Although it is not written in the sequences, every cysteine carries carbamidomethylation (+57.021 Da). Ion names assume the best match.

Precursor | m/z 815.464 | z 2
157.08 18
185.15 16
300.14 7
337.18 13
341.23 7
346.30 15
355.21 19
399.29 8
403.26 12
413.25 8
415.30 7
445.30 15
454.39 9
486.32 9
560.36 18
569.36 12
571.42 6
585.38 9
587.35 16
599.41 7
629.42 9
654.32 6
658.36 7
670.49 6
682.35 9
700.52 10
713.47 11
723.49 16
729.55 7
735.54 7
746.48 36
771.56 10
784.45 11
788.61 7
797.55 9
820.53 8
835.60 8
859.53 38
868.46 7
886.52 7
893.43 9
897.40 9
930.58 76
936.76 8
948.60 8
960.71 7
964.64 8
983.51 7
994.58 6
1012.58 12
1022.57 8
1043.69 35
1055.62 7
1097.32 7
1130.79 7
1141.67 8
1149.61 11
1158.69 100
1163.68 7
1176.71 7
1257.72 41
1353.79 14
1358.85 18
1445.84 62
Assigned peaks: 157.08 [a2], 185.15 [b2], 346.30 [y3], 355.21 [b4-H2O], 445.30 [y4], 454.39 [b5-H2O], 560.36 [y5], 569.36 [b6-H2O], 587.35 [b6], 629.42 [y11^2], 682.35 [b7-H2O], 700.52 [b7], 723.49 [y13^2], 729.55 [y6-NH3], 746.48 [y6], 771.56 [b8], 859.53 [y7], 930.58 [y8], 1043.69 [y9], 1141.67 [y10-NH3], 1158.69 [y10], 1257.72 [y11], 1358.85 [y12], 1445.84 [y13]
Best match: AISTVDIALWDVKAK
Chance of being right: 99%
PTMs: none; Formula: C75H124N18O22; Matched intensity: 65%; Bonds covered: 11 of 14; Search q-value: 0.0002; Neutral mass: 1628.913 Da

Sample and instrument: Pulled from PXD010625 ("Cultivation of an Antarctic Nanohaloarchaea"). Sample conditions: run type: fraction series; organism: Candidatus Nanohaloarchaeum antarcticus with Halorubrum lacusprofundi (enrichment co-culture); material: cells (whole cell protein extract); extract: SDS-PAGE gel slice, in-gel trypsin digest; fraction: gel slice below 52 kDa. Digestion: trypsin. Source instrument: Orbitrap Fusion Lumos. Fragment tolerance: 0.5 m/z.